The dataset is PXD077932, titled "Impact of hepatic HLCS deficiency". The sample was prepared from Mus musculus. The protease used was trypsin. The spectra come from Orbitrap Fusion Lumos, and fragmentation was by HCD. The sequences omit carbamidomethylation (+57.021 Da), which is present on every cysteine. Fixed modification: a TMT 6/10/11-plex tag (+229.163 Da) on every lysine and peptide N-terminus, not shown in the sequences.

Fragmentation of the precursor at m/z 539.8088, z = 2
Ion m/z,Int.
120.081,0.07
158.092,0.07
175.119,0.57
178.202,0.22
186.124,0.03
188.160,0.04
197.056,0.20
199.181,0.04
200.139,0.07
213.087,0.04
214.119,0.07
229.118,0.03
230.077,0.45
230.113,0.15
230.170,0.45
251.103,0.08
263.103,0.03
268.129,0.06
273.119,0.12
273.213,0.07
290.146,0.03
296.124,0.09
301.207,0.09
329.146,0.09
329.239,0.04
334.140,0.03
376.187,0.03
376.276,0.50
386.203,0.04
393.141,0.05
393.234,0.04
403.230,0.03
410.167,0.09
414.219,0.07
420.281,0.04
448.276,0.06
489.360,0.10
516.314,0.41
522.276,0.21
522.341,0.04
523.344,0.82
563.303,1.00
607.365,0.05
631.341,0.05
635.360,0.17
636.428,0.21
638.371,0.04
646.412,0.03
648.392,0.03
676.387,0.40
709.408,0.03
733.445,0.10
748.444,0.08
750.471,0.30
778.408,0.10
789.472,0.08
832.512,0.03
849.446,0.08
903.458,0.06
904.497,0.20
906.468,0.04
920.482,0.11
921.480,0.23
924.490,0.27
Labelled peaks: 175.119 y1, 290.146 y2, 403.230 y3, 516.314 y4, 631.341 y5, 778.408 y6, 301.207 b1, 448.276 b2, 563.303 b3, 676.387 b4, 789.472 b5, 904.497 b6, 158.092 y1-NH3, 273.119 y2-NH3, 386.203 y3-NH3, 273.213 a1, 420.281 a2, 648.392 a4, 376.187 int(FDI), 120.081 imm(F), 230.170 tag ion
Candidate sequences:
1. AFDIIDR 99%
Modified residues: only the fixed ones; Chemical formula: C46[13C]4H80N11[15N]O14; Calculated mass: 1077.6021 Da; Precursor error: +0.8 ppm; Matched intensity: 42%; Species: Mus musculus; Observed mass: 1077.603 Da